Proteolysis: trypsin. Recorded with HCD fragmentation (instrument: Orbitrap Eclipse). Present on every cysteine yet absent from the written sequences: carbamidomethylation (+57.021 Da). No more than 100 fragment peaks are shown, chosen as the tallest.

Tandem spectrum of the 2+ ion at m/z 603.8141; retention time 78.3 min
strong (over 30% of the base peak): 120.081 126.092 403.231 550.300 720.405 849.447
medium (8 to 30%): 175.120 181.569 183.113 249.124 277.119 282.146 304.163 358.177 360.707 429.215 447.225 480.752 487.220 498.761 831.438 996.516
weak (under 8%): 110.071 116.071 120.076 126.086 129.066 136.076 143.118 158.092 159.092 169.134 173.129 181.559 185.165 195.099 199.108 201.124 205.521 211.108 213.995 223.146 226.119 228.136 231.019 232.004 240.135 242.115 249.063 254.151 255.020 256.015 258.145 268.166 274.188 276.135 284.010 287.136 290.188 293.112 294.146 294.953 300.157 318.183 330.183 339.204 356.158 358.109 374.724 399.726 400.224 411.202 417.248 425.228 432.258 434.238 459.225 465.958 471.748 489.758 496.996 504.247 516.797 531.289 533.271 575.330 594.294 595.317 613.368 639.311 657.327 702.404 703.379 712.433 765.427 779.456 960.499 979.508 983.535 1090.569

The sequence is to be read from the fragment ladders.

Since the precursor at m/z 603.8141 has charge 2+, its neutral mass is 1205.614 Da.

Start at 19.018 (water plus a proton) and follow the y series from the C-terminus:
y1 175.120: +156.102 = R
y2 304.163: +129.043 = E
y3 403.231: +99.068 = V
y4 550.300: +147.069 = F
y? 720.405: +170.105 = a gap consistent with A + V, or G + L/I
y? 849.447: +129.042 = E
y? 996.516: +147.069 = F
From the end of the y ladder to the whole peptide (MH+): 210.10 = an open gap

Series: b; read from: N-terminus; start: a proton (1.007):
b? 211.108: +210.101 = an open gap
b? 358.177: +147.069 = F
b? 487.220: +129.043 = E
b? 657.327: +170.107 = a gap consistent with A + V, or G + L/I

That gives <210.101>FE<170.107>FVER; these steps do not settle the rest.

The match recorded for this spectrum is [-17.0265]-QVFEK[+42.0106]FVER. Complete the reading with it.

210.101: [-17.0265]-QV, 210.100 by calculation
170.107: K[+42.0106], 170.106 by calculation
Whole peptide: calculated 1205.608 Da, measured 1205.614.

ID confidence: 0.99
Peak labels: 120.081 imm F, 126.092 imm K(ac)-NH3, 143.118 imm K(ac), 158.092 y1-NH3, 175.120 y1, 183.113 a2, 211.108 b2, 249.124 internal-FE-CO, 277.119 internal-FE, 282.146 internal-EK[+42.0106]-H2O, 287.136 y2-NH3, 290.188 internal-K[+42.0106]F-CO, 300.157 internal-EK[+42.0106], 304.163 y2, 318.183 internal-K[+42.0106]F, 330.183 a3, 358.177 b3, 360.707 y5++, 403.231 y3, 417.248 internal-K[+42.0106]FV, 425.228 y6++, 429.215 internal-FEK[+42.0106]-H2O, 447.225 internal-FEK[+42.0106], 459.225 a4, 487.220 b4, 489.758 y7-H2O++, 498.761 y7++, 533.271 y4-NH3, 550.300 y4, 594.294 internal-FEK[+42.0106]F, 639.311 b5-H2O, 657.327 b5, 703.379 y5-NH3, 720.405 y5, 831.438 y6-H2O, 849.447 y6, 996.516 y7